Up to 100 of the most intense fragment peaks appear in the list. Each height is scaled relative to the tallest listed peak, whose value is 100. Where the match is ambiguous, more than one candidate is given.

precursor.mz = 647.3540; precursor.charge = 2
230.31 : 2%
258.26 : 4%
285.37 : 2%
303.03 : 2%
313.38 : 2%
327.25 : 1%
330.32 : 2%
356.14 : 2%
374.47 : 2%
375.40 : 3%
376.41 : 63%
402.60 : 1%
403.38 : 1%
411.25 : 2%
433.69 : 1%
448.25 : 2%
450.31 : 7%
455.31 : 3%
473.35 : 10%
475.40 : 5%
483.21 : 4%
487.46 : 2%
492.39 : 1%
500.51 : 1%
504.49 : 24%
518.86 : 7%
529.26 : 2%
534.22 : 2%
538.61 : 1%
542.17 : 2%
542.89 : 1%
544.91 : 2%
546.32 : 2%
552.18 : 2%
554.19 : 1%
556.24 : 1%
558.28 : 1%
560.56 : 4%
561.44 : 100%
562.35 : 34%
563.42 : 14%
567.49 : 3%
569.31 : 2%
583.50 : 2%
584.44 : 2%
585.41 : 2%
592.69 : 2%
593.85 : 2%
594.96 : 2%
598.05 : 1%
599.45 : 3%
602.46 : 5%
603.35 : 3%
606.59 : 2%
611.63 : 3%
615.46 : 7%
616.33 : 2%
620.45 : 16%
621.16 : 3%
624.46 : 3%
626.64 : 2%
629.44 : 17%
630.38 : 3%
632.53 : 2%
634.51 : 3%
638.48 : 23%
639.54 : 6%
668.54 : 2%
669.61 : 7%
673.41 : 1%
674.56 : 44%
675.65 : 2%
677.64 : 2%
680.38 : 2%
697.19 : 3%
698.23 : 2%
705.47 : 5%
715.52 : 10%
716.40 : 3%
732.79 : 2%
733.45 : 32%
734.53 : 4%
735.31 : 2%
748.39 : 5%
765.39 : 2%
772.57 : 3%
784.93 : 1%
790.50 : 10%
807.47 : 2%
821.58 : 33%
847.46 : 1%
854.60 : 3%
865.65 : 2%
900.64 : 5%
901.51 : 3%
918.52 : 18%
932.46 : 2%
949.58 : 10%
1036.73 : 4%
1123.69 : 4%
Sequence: AVSSQM[Oxidation]IGQK[TMT6plex] (high)
Mods: oxidation on M6 and a TMT 6/10/11-plex tag on K10 | Precursor error: -2.1 ppm | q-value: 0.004 | Species: Mus musculus | Observed mass: 1292.693 Da
Fragment assignments: 561.44 is y3, 376.41 is y1, 674.56 is y4, 562.35 is y3 M+1, 821.58 is y5, 733.45 is b7, 504.49 is y2, 638.48 is p-H2O 2+, 918.52 is b9, 620.45 is b6, 715.52 is b7-H2O, 473.35 is b5, 949.58 is y6, 790.50 is b8, 518.86 is y7 2+, 705.47 is a7, 475.40 is y6 2+, 602.46 is b6-H2O, 1123.69 is y8, 1036.73 is y7, 258.26 is b3, 734.53 is b7 M+1, 455.31 is b5-H2O, 230.31 is a3, 675.65 is y4 M+1

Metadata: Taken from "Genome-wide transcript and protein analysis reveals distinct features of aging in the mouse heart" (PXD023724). This one is from Mus musculus. Experimental condition: strain: Diversity Outbred; material: heart; mixed in run: 10 mice of ages 6, 12 and 18 months, both sexes. Protease: trypsin. Spectra from Orbitrap Fusion, fragmentation method CID. Fragments were measured at unit resolution, so match them within 0.5 m/z.